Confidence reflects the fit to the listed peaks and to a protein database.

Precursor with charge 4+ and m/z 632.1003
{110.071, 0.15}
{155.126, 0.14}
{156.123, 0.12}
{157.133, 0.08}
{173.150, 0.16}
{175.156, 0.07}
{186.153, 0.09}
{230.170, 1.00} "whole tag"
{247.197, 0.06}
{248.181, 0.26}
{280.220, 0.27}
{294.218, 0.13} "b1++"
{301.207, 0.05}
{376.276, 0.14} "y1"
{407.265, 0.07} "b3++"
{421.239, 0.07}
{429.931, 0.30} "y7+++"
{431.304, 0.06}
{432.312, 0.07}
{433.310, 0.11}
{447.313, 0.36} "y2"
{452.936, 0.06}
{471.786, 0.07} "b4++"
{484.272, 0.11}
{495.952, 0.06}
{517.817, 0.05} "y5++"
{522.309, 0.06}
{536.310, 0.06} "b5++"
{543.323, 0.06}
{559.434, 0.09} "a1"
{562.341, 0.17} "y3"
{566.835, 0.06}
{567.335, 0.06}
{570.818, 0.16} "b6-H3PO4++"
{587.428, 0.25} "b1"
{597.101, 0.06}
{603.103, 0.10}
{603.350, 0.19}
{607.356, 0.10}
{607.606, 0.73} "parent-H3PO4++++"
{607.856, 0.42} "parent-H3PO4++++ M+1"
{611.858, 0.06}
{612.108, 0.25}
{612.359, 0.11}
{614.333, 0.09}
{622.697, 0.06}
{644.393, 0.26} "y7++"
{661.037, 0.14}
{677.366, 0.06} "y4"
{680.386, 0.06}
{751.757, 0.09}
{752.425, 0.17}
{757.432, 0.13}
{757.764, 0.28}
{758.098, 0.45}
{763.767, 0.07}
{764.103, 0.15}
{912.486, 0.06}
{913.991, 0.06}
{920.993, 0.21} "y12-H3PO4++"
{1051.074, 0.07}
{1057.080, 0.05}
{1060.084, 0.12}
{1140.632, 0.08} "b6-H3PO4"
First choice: (tmt)-K(tmt)PEEES(ph)PRK(tmt)DDAK(tmt), near certain
PTMs: a TMT 6/10/11-plex tag on the N-terminus, a TMT 6/10/11-plex tag on K1, phosphorylation on S6, a TMT 6/10/11-plex tag on K9 and a TMT 6/10/11-plex tag on K13; Theoretical neutral mass: 2524.3710 Da; Error: +0.4 ppm; Explained intensity: 47%; Cleavages seen: 10 of 12; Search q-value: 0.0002; Protein: Nuclear autoantigenic sperm protein (NASP, P49321); Protein positions: 721-733; Species: Homo sapiens; Neutral mass: 2524.372 Da

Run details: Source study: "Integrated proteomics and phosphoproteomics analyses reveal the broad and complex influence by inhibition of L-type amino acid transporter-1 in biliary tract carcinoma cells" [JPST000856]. This one is from Homo sapiens. Sample conditions: strain: HuCCT1; material: biliary tract cancer cells; extract: IMAC phosphopeptide enrichment. Protease: trypsin. Measured on Q Exactive.